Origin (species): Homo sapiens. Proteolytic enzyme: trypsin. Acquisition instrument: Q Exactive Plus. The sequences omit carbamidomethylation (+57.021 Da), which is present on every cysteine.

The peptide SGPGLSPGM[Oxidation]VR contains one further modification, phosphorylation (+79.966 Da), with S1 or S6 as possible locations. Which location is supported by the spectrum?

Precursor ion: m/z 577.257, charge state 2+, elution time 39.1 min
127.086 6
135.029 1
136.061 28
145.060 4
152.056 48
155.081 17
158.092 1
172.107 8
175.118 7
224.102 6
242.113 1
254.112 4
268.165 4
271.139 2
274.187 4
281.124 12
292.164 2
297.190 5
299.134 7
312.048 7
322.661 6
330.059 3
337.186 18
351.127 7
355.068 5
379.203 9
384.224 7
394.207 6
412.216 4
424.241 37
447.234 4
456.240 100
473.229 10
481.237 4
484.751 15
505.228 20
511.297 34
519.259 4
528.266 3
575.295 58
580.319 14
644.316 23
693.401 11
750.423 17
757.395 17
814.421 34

b4 at 299.134, b5 at 412.216 and y9++ at 505.228 can be matched with the modification on S6, but not with it on S1. The site is S6, that is, SGPGLS[Phospho]PGM[Oxidation]VR.

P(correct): 98%
Peak identities: 456.240 is y9-H3PO4++, 575.295 is y5, 511.297 is y5-CH4SO, 814.421 is y8-H3PO4, 644.316 is y6-H3PO4, 505.228 is y9++, 757.395 is y7-H3PO4, 155.081 is int GP, 484.751 is y10-H3PO4++, 281.124 is b4-H2O, 473.229 is y9-CH4SO++, 379.203 is y7-H3PO4++, 299.134 is b4, 175.118 is y1, 384.224 is a5, 322.661 is y6-H3PO4++, 224.102 is b3-H2O, 394.207 is b5-H2O, 127.086 is int GP-CO, 481.237 is b6-H3PO4, 412.216 is b5, 145.060 is b2, 274.187 is y2, 268.165 is int PGL, 528.266 is prec-H3PO4++, 271.139 is a4, 242.113 is b3, 158.092 is y1-NH3